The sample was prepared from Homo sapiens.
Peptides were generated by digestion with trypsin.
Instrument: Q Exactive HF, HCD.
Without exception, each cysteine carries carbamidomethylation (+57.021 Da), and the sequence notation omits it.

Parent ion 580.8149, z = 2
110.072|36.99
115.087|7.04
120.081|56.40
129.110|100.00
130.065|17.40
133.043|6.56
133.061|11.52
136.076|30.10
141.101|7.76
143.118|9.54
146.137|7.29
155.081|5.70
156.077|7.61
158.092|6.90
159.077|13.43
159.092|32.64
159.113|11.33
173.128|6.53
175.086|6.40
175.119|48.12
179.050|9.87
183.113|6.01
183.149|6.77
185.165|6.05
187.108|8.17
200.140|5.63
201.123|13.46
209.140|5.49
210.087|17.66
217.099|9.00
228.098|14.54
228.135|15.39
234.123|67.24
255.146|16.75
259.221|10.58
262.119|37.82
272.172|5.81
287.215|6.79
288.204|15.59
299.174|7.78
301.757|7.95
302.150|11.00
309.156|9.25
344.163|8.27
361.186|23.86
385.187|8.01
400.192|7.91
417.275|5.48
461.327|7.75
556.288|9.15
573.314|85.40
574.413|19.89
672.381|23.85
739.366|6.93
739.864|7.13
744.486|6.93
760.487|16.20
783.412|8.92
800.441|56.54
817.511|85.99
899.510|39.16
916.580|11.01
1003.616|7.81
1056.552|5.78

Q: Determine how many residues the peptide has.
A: Peptide length = 10 residues.

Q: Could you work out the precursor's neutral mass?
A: 1159.615 Da, obtained as 2 × (m/z − 1.00728).

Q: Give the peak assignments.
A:
| m/z | ion |
|---|---|
| 175.119 | y1 +R |
| 272.172 | y2 +P |
| 573.314 | y5 +PGF |
| 672.381 | y6 +V |
| 800.441 | y7 +Q |
| 899.510 | y8 +V |
| 262.119 | b2 +NF |
| 361.186 | b3 +V |
| 158.092 | y1-NH3 |
| 255.146 | y2-NH3 |
| 556.288 | y5-NH3 |
| 783.412 | y7-NH3 |
| 344.163 | b3-NH3 |
| 234.123 | a2 |
| 155.081 | int PG |
| 200.140 | int VQ-CO |
| 228.135 | int VQ |
| 302.150 | int PGF |
| 120.081 | Imm-F |

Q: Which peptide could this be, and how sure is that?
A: NFVQVPGFPR, probability 0.99

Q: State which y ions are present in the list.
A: y1, y2, y5, y6, y7 and y8.

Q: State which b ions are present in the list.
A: b2 and b3.

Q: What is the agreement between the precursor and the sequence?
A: That is an error of +1.2 ppm, since the calculated m/z is 580.8142.